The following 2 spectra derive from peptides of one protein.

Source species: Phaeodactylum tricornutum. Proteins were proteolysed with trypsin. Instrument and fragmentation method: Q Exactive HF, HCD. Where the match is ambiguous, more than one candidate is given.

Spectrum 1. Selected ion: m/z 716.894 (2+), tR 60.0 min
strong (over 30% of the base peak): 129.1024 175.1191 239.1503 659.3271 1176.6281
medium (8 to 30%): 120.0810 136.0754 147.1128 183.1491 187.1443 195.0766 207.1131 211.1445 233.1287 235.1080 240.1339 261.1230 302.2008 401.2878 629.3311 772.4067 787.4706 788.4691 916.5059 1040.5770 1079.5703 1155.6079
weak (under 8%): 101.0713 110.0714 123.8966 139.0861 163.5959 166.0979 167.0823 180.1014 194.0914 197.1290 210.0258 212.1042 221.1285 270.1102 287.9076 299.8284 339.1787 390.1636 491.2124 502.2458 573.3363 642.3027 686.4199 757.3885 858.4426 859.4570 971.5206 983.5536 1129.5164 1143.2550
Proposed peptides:
- QKPYETIGDLIR (0.99)
Peak labels:
mz,ion
101.07,a1
136.08,imm. Y
175.12,y1
233.13,int(PY-CO)
239.15,b2-H2O
240.13,b2-NH3
261.12,int(PY)
390.16,int(PYE)
401.29,y3
491.21,int(PYET)
573.34,y5
686.42,y6
787.47,y7
916.51,y8
1079.57,y9
1176.63,y10

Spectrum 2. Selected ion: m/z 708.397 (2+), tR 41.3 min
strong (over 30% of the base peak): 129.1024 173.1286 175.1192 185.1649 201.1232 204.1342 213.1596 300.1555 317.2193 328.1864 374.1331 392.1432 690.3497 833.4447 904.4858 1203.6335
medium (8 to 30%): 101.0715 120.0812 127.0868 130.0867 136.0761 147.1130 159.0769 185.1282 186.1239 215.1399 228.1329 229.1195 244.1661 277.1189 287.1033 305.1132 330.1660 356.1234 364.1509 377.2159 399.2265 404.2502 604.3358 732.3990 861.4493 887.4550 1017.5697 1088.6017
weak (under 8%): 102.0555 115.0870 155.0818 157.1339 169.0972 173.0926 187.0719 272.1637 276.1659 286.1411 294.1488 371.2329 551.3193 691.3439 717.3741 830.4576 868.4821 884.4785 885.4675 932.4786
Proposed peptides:
- VIDAIATQNITTR (0.99)
Peak labels:
mz,ion
101.07,imm. Q
175.12,y1
185.16,a2
213.16,b2
276.17,y2
300.16,int(IDA)
328.19,b3
377.22,y3
399.23,b4
604.34,y5
732.40,y6
833.44,y7
887.46,y8-NH3
904.49,y8
1017.57,y9
1088.60,y10
1203.63,y11

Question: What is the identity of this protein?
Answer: Annexin (PTTT1_LOCUS43876, A0A8J9TVY7).

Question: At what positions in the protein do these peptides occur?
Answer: VIDAIATQNITTR (46-58), QKPYETIGDLIR (255-266).

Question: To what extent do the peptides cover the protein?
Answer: That is 25 of 333 residues, so 8%.